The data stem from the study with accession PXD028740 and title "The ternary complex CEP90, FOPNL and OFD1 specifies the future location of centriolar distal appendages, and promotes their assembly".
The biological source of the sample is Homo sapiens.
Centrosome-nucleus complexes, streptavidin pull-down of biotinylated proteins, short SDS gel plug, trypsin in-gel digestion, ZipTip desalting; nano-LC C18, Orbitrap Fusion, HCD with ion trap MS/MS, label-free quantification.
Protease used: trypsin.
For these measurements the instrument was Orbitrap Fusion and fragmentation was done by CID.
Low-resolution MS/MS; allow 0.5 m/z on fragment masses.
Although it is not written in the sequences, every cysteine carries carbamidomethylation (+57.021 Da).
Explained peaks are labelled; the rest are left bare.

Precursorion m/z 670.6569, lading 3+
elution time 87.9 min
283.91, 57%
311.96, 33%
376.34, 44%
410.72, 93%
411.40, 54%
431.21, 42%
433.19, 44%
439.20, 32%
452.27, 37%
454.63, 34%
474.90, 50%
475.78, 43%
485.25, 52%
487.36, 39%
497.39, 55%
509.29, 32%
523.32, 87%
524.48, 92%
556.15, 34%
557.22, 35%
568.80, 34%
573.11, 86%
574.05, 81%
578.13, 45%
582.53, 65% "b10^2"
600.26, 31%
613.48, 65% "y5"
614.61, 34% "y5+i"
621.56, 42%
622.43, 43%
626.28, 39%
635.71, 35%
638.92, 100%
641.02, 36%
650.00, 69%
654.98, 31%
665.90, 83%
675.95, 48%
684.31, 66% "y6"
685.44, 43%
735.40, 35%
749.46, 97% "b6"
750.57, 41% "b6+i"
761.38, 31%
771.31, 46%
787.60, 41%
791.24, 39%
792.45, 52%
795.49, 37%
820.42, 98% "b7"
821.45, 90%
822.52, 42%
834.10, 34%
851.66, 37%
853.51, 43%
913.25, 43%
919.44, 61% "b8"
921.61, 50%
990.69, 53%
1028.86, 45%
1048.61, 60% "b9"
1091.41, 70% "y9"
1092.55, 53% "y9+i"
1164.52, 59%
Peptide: HQILEQAVEDYAETVHQ
Confidence: 99%
Other contenders: none close
Modified residues: none
Calculated monoisotopic mass: 2008.9490 Da
Precursor error: -0.1 ppm
Intensity explained: 21%
Cleavages seen: 7 of 16
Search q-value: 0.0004
Source protein: Spectrin beta chain, non-erythrocytic 1 (SPTBN1, Q01082)
Species: Homo sapiens
Order not shown by the fragments: H1-Q6, E13-Q17